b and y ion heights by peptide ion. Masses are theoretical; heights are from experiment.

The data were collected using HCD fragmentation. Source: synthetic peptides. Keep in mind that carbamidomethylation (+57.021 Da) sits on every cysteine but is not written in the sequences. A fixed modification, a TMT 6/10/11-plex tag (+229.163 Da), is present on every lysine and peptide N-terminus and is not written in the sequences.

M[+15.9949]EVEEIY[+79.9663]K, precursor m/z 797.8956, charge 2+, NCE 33
#1 376.276 90 "y1"
#2 377.206 64 "b1"
#3 506.248 55 "b2"
#4 605.317 39 "b3"
#5 619.305 100 "y2"
#6 732.389 96 "y3"
#7 734.359 52 "b4"
#8 861.432 34 "y4"
#9 863.402 47 "b5"
#10 976.486 25 "b6"
#11 990.475 62 "y5"
#12 1089.543 61 "y6"
#13 1218.586 40 "y7"

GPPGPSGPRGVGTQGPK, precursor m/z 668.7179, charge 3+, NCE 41
#1 237.168 9 "y2^2"
#2 287.192 100 "b1"
#3 376.276 21 "y1"
#4 384.244 27 "b2"
#5 473.328 49 "y2"
#6 516.793 13 "b9^2"
#7 530.350 60 "y3"
#8 538.319 49 "b4"
#9 545.304 4 "b10^2"
#10 613.364 5 "y10^2"
#11 641.875 8 "y11^2"
#12 658.409 14 "y4"
#13 673.873 4 "b13^2"
#14 685.391 4 "y12^2"
#15 722.403 19 "b6"
#16 733.917 14 "y13^2"
#17 737.902 10 "b14^2"
#18 759.456 9 "y5"
#19 762.428 18 "y14^2"
#20 766.413 13 "b15^2"
#21 779.425 29 "b7"
#22 810.955 34 "y15^2"
#23 814.939 5 "b16^2"
#24 816.478 29 "y6"
#25 859.481 39 "y16^2"
#26 972.568 13 "y8"
#27 1620.902 5 "y15"

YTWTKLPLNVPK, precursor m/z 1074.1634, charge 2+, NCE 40
#1 376.276 22 "y1"
#2 393.234 23 "b1"
#3 473.328 100 "y2"
#4 494.281 20 "b2"
#5 572.397 10 "y3"
#6 626.379 18 "b6^2"
#7 674.905 2 "b7^2"
#8 680.361 10 "b3"
#9 686.440 5 "y4"
#10 731.447 6 "b8^2"
#11 781.408 12 "b4"
#12 788.469 12 "b9^2"
#13 838.003 1 "b10^2"
#14 896.577 21 "y6"
#15 1009.661 4 "y7"
#16 1138.666 34 "b5"
#17 1251.750 18 "b6"
#18 1348.803 2 "b7"
#19 1467.966 1 "y9"
#20 1575.930 4 "b9"

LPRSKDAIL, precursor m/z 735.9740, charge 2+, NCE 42
#1 245.186 1 "y2"
#2 343.254 46 "b1"
#3 440.307 1 "b2"
#4 520.853 4 "b5^2"
#5 564.851 8 "y8^2"
#6 578.366 100 "b6^2"
#7 596.408 6 "b3"
#8 613.885 20 "b7^2"
#9 670.427 7 "b8^2"
#10 683.440 3 "b4"
#11 788.508 3 "y5"
#12 875.540 5 "y6"
#13 1128.694 11 "y8"
#14 1155.725 5 "b6"

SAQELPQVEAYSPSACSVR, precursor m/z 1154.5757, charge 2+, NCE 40
#1 175.119 20 "y1"
#2 274.187 3 "y2"
#3 317.202 27 "b1"
#4 361.219 4 "y3"
#5 388.239 28 "b2"
#6 516.298 51 "b3"
#7 521.250 3 "y4"
#8 592.287 4 "y5"
#9 645.341 100 "b4"
#10 679.319 2 "y6"
#11 758.425 43 "b5"
#12 776.372 18 "y7"
#13 855.477 3 "b6"
#14 863.404 9 "y8"
#15 983.536 9 "b7"
#16 1026.467 6 "y9"
#17 1082.604 3 "b8"
#18 1097.504 21 "y10"
#19 1211.647 4 "b9"
#20 1226.547 11 "y11"
#21 1282.684 3 "b10"
#22 1325.615 9 "y12"
#23 1445.747 1 "b11"
#24 1453.674 4 "y13"
#25 1550.727 49 "y14"
#26 1663.811 8 "y15"
#27 1792.853 3 "y16"

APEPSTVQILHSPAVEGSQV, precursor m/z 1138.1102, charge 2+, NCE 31
#1 246.145 5 "y2"
#2 301.207 91 "b1"
#3 519.241 14 "y5"
#4 527.303 55 "b3"
#5 618.309 5 "y6"
#6 701.898 55 "b11^2"
#7 711.387 5 "b5"
#8 745.414 95 "b12^2"
#9 786.399 100 "y8"
#10 793.941 14 "b13^2"
#11 812.435 14 "b6"
#12 829.459 45 "b14^2"
#13 873.431 36 "y9"
#14 878.993 45 "b15^2"
#15 911.504 23 "b7"
#16 943.515 50 "b16^2"
#17 972.025 14 "b17^2"
#18 1010.490 36 "y10"
#19 1015.541 18 "b18^2"
#20 1039.562 41 "b8"
#21 1079.571 36 "b19^2"
#22 1123.574 18 "y11"
#23 1152.646 50 "b9"
#24 1236.658 5 "y12"
#25 1265.730 86 "b10"
#26 1402.789 50 "b11"
#27 1489.821 36 "b12"
#28 1748.918 5 "y17"
#29 1975.013 5 "y19"

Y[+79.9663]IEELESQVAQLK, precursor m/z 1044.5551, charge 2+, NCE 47
#1 376.276 44 "y1"
#2 473.200 100 "b1"
#3 489.360 22 "y2"
#4 586.284 23 "b2"
#5 617.418 13 "y3"
#6 688.456 8 "y4"
#7 715.327 43 "b3"
#8 787.524 4 "y5"
#9 844.369 58 "b4"
#10 957.453 19 "b5"
#11 1086.496 16 "b6"
#12 1301.586 4 "b8"

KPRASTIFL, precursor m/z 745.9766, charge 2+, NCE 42
#1 132.102 8 "y1"
#2 279.170 52 "y2"
#3 456.313 8 "b4^2"
#4 499.829 12 "b5^2"
#5 550.353 72 "b6^2"
#6 587.428 100 "b1"
#7 606.895 47 "b7^2"
#8 680.429 22 "b8^2"
#9 904.525 69 "y8"
#10 1099.699 9 "b6"
#11 1212.783 6 "b7"